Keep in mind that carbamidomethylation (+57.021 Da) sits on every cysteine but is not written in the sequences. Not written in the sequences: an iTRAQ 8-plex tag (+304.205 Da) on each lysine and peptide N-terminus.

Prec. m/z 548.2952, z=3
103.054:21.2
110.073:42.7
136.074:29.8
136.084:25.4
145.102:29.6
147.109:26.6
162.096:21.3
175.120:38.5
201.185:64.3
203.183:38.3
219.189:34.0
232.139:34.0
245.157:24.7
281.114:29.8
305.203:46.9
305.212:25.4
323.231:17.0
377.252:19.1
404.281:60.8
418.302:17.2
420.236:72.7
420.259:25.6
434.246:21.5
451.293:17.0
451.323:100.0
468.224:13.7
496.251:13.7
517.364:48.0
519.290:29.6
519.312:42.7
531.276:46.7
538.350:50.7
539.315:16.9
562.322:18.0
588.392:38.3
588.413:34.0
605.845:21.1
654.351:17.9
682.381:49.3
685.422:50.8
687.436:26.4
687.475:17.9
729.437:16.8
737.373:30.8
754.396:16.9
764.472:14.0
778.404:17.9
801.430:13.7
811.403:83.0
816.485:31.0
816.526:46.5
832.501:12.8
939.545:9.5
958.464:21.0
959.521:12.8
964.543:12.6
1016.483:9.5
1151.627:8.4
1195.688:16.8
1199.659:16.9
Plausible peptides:
  DVYEFFSK [0.99]
PTMs: only the fixed ones
Calculated mass: 1641.8864 Da
Mass error: -13.7 ppm
Explained intensity: 30%
Bond coverage: 7 of 7
Neutral mass: 1641.864 Da
Order not fixed by the main ion series: none
Annotated peaks: 451.323 = y1 | 538.350 = y2 | 685.422 = y3 | 832.501 = y4 | 420.236 = b1 | 519.312 = b2 | 682.381 = b3 | 811.403 = b4 | 958.464 = b5 | 136.074 = Imm-Y | 305.212 = intact tag

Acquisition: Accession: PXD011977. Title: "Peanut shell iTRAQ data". Biological source: Arachis hypogaea. The sample: run type: fraction series; material: shell; extract: high-pH reversed-phase peptide fraction; itraq channels: mixed treatment conditions. Enzymatic digestion was performed using trypsin. Instrument: TripleTOF 5600.